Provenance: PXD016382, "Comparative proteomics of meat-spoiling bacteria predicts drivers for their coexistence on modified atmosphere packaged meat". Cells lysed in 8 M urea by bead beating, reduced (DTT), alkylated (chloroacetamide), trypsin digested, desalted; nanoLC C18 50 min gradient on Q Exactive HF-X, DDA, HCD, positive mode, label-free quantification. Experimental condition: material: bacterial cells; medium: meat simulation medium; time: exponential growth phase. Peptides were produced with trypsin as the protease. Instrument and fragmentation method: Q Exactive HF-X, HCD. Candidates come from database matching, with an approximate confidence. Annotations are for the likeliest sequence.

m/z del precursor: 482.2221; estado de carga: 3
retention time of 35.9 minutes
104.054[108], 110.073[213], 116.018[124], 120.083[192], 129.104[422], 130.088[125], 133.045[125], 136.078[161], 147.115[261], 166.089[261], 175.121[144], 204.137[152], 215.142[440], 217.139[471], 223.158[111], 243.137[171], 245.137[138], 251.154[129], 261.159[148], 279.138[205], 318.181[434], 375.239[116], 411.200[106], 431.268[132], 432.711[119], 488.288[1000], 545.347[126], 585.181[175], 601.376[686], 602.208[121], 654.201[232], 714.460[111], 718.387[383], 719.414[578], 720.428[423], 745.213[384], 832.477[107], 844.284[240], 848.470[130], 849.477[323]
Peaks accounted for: y1 +K (147.12), y2 +G (204.14), y3 +G (261.16), y4 +G (318.18), y5 +L (431.27), y6 +G (488.29), y7 +I (601.38), b5 (585.18), b6 +C(+57.02) (745.21), b7 +V (844.28), y1-H2O (129.10), y1-NH3 (130.09), imm. H (110.07), imm. C(cam) (133.05)
Proposed sequence: GHN(+0.98)C(+57.02)DC(+57.02)VIGLGGGK
Confidence: 0.95
Modified residues: deamidation on N3, carbamidomethylation on C4 and carbamidomethylation on C6; Formula: C57H93N19O21S2; Calculated monoisotopic mass: 1443.6235 Da; Intensity explained: 45%; Bond coverage: 9 of 13; Species: Carnobacterium maltaromaticum; Stretches of unproven order: G1-D5